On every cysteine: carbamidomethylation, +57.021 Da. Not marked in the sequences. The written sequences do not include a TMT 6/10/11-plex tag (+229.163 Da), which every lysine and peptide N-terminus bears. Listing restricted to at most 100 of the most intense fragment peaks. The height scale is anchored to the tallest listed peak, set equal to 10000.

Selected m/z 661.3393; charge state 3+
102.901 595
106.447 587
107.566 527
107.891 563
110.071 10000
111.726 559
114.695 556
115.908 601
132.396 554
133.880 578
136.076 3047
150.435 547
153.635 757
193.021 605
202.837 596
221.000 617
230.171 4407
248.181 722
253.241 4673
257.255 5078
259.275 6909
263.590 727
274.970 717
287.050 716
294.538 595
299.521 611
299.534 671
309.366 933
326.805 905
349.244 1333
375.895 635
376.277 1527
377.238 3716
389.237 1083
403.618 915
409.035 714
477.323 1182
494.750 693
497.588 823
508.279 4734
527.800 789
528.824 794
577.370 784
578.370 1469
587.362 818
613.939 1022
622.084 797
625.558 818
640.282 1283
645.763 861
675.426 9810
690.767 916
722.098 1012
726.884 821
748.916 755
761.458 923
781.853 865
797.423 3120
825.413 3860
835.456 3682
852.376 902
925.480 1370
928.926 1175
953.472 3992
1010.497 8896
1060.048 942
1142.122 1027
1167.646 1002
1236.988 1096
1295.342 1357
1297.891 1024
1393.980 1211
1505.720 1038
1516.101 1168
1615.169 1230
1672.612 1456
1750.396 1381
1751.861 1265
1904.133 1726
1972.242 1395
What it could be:
* FMPGYQGHCPTTK (0.99)
Modified residues: only the fixed ones
Elemental formula: C83[13C]8H138N20[15N]2O23S2
Theoretical neutral mass: 1980.9956 Da
Precursor error: +0.3 ppm
Intensity explained: 50%
Peak labels:
110.07	imm H
136.08	imm Y
230.17	whole tag
349.24	a1
376.28	y1
377.24	b1
477.32	y2
508.28	b2
578.37	y3
640.28	PGYQGH internal
675.43	y4
797.42	a5
825.41	b5
835.46	y5
925.48	a6
953.47	b6
1010.50	b7

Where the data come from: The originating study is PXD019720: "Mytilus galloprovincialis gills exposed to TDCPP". The sample comes from Mytilus galloprovincialis. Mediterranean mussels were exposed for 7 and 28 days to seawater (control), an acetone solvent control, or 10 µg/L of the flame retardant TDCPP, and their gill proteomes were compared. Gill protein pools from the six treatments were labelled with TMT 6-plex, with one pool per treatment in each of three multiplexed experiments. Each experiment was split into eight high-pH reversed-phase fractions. Conditions of this sample: run type: fraction series; material: gills; mixed conditions: control, solvent control (acetone) and TDCPP 10 µg/L at 7 and 28 days; extract: high pH reversed-phase peptide fraction; fraction: fraction 8. Proteins were cut into peptides with trypsin. What were the spectra measured on? LTQ Orbitrap Elite.